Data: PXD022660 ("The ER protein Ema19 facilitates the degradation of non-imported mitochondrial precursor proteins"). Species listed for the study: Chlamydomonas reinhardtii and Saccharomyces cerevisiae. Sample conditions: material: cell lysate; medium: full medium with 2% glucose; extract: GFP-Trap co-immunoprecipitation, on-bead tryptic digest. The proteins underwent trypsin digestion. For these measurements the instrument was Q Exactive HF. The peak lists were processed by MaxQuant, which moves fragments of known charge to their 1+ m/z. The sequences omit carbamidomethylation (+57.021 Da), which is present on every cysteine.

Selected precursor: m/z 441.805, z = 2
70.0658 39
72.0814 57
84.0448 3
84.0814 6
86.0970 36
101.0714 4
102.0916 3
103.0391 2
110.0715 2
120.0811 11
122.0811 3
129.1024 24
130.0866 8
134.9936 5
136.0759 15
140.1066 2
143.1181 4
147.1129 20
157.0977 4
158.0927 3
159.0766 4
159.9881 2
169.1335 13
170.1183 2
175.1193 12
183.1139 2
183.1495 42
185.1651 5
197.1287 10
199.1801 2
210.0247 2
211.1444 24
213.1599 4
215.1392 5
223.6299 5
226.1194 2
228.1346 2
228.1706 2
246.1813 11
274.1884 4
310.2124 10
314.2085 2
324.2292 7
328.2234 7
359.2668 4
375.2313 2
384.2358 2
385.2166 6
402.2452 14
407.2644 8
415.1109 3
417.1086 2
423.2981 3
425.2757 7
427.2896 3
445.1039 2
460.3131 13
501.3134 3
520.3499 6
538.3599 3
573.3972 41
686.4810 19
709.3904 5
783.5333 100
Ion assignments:
147.1129: y1 +K
246.1813: y2 +V
359.2668: y3 +I
460.3131: y4 +T
573.3972: y5 +I
686.4810: y6 +I
783.5333: y7 +P
197.1287: b2 +VP
310.2124: b3 +I
423.2981: b4 +I
129.1024: y1-H2O
130.0866: y1-NH3
228.1706: y2-H2O
169.1335: a2
183.1495: internal-PI-CO
185.1651: internal-IV-CO
211.1444: internal-PI
213.1599: internal-IV
215.1392: internal-IT
314.2085: internal-TIV
324.2292: internal-PII
328.2234: internal-IIT
425.2757: internal-PIIT
427.2896: internal-ITIV
538.3599: internal-PIITI
70.0658: imm. P
72.0814: imm. V
84.0814: imm. K-NH3
86.0970: imm. L/I
Call: VPIITIVK (prob. 0.99)
Mods: none; Intensity explained: 77%; From protein: Chitin synthase 3 (CHS3, P29465); Protein positions: 762-769; Observed mass: 881.595 Da